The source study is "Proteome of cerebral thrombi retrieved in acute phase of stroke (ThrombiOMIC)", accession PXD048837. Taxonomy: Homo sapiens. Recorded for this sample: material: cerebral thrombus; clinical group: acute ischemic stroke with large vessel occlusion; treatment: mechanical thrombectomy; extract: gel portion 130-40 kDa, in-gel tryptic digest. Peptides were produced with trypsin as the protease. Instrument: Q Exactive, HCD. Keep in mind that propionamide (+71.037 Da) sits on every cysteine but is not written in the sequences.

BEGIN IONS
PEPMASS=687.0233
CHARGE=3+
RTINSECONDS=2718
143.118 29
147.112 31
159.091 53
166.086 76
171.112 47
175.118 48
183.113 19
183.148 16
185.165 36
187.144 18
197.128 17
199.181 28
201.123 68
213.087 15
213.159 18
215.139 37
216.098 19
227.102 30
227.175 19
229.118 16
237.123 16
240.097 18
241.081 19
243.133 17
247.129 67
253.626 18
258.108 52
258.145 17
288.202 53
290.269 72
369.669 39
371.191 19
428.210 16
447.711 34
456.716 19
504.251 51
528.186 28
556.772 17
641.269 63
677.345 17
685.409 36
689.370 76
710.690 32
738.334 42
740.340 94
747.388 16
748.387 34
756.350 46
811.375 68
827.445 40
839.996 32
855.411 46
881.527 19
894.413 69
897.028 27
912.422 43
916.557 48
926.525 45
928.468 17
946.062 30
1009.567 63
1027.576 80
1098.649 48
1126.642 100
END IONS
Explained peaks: 166.086 (y1) | 528.186 (b4) | 641.269 (b5) | 740.340 (b6) | 811.375 (b7) | 912.422 (b8) | 456.716 (b8++) | 556.772 (b10++) | 677.345 (b12++) | 894.413 (b8-H2O) | 447.711 (b8-H2O++) | 504.251 (b9-H2O++) | 371.191 (LQE internal)
Assignment: HQM(+15.99)DLVATLSQLGLQELF, fairly confident, 90%
Mods: oxidation on M3; Formula: C91H147N23O29S; Error: +1.2 ppm; Share of listed intensity explained: 24%; Cleavages seen: 8 of 17; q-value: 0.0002; Species: Homo sapiens; Stretches of unproven order: H1-D4, L9-S10, Q11-L12, G13-L17